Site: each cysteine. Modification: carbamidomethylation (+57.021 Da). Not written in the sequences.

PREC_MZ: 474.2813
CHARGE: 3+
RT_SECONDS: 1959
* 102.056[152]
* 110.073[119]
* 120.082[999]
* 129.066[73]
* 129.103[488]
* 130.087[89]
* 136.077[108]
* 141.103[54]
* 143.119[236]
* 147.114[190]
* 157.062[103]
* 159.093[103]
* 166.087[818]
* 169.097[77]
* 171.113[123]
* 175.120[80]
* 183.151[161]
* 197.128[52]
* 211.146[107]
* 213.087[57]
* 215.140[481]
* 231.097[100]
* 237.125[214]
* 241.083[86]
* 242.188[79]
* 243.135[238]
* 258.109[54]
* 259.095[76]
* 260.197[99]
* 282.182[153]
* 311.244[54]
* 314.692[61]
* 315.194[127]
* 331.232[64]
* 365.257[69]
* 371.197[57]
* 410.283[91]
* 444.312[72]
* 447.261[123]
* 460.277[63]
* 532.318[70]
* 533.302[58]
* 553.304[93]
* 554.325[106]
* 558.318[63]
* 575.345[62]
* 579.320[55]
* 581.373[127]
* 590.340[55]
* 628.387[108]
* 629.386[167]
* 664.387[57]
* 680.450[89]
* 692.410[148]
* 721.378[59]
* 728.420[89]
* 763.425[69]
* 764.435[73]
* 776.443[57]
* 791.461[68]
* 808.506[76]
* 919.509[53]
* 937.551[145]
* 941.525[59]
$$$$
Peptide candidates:
- LEAGLEQVHLALK [0.99]
Modifications: none | Elemental formula: C64H109N17O19 | Monoisotopic mass: 1419.8086 Da | Backbone bonds with an ion: 11 of 12 | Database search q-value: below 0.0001 | Protein match: Dysferlin (DYSF, O75923) | Species: Homo sapiens | Precursor neutral mass: 1419.822 Da | Residues whose order the peaks leave open: L1-E2
Fragment annotation: 102.056 = imm E | 110.073 = imm H | 129.103 = y1-H2O | 130.087 = y1-NH3 | 147.114 = y1 | 215.140 = a2 | 242.188 = y2-H2O | 243.135 = b2 | 258.109 = int EAG | 260.197 = y2 | 331.232 = y3 | 371.197 = b4 | 444.312 = y4 | 460.277 = y8-H2O^2 | 554.325 = y10^2 | 581.373 = y5 | 680.450 = y6 | 808.506 = y7 | 937.551 = y8

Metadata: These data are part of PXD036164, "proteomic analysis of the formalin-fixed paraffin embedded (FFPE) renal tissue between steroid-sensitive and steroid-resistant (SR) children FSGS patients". Sample species: Homo sapiens. Conditions of this sample: material: kidney biopsy, formalin-fixed paraffin-embedded; clinical group: focal segmental glomerulosclerosis (children). Peptides were generated by digestion with trypsin. Data were collected with HCD fragmentation on Q Exactive HF.